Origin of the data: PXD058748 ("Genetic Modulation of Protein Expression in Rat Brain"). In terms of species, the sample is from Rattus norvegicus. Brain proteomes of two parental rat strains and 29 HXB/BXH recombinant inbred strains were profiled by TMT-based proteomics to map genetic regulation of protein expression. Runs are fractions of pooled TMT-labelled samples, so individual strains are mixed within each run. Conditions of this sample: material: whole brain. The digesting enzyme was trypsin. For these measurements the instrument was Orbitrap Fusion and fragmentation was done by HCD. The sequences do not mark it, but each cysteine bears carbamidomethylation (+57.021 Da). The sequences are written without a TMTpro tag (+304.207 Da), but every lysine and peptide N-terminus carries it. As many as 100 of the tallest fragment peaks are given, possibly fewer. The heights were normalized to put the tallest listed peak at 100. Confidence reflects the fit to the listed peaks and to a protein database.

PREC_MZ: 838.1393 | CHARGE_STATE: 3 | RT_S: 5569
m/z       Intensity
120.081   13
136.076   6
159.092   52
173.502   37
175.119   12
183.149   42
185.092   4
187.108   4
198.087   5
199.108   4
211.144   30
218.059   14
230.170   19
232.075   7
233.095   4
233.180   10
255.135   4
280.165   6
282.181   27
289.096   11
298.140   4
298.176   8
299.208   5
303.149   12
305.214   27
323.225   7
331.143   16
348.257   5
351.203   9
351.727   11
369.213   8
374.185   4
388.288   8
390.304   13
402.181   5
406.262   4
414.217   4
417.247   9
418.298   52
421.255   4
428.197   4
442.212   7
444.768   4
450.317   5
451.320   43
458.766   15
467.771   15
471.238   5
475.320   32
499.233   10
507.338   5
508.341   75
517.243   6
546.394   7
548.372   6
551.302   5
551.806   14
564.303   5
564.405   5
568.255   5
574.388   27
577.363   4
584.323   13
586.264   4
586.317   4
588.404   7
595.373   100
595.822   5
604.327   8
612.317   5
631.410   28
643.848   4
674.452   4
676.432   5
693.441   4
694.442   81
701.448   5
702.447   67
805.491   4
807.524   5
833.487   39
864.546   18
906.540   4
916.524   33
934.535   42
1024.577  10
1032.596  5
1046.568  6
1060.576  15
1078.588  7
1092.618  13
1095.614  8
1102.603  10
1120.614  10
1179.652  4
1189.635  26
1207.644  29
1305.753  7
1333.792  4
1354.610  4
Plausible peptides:
* IGVGAMTWSPLACGIVSGK: 90%
Mods: only the fixed ones | Mass error: +4.9 ppm | Intensity explained: 74% | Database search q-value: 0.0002 | Order taken from the database: P10-L11
Assigned peaks: 595.373 -> y3 | 694.442 -> y4 | 508.341 -> y2 | 702.447 -> b5 | 418.298 -> b1 | 159.092 -> immonium W | 451.320 -> y1 | 934.535 -> b7 | 183.149 -> internal PL-CO | 833.487 -> b6 | 916.524 -> b7-H2O | 475.320 -> b2 | 211.144 -> internal PL | 1207.644 -> b9 | 631.410 -> b4 | 282.181 -> internal PLA | 305.214 -> tag ion | 574.388 -> b3 | 1189.635 -> b9-H2O | 864.546 -> y6 | 331.143 -> internal CGI | 218.059 -> internal CG | 390.304 -> a1 | 1092.618 -> a8 | 289.096 -> internal ACG | 499.233 -> internal PLACG | 1120.614 -> b8 | 1102.603 -> b8-H2O | 1024.577 -> y7 | 298.176 -> internal SPL | 369.213 -> internal SPLA | 1095.614 -> y8 | 1078.588 -> y8-NH3 | 232.075 -> internal AC | 1305.753 -> y10 | 546.394 -> a3 | 442.212 -> internal PLAC | 280.165 -> internal SPL-H2O | 676.432 -> y4-H2O | 612.317 -> internal PLACGI | 402.181 -> internal LACG | 807.524 -> y5 | 185.092 -> internal SP | 577.363 -> y3-H2O | 1179.652 -> a9 | 674.452 -> a5 | 187.108 -> internal VS | 805.491 -> a6 | 906.540 -> a7 | 233.095 -> internal MT